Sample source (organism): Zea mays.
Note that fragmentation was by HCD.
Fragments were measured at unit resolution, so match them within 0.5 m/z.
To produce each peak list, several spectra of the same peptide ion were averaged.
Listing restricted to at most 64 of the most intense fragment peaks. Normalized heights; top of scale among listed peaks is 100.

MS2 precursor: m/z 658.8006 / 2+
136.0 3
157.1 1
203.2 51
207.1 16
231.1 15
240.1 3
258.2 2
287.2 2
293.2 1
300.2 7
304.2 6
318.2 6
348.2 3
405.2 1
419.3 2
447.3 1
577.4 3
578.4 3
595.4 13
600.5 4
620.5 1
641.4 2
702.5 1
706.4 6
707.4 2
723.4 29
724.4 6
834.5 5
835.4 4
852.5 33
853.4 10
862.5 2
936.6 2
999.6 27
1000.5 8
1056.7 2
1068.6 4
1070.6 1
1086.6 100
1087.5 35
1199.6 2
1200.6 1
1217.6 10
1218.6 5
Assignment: VMSFEQQYER (confidence 0.99)
Elemental formula: C57H85N15O19S | Backbone bonds with an ion: 7 of 9
Matched peaks: 1086.6 -> y8, 203.2 -> a2, 1087.5 -> y8 iso1, 852.5 -> y6, 723.4 -> y5, 999.6 -> y7, 231.1 -> b2, 595.4 -> y4, 1217.6 -> y9, 853.4 -> y6 iso1, 1000.5 -> y7 iso1, 300.2 -> b3-H2O, 724.4 -> y5 iso1, 706.4 -> y5-NH3, 318.2 -> b3, 304.2 -> y2, 834.5 -> y6-H2O, 1218.6 -> y9 iso1, 600.5 -> y9-H2O^2, 1068.6 -> y8-H2O, 578.4 -> y4-NH3, 136.0 -> imm. Y, 287.2 -> y2-NH3, 1199.6 -> y9-H2O, 707.4 -> y5-NH3 iso1, 447.3 -> b4-H2O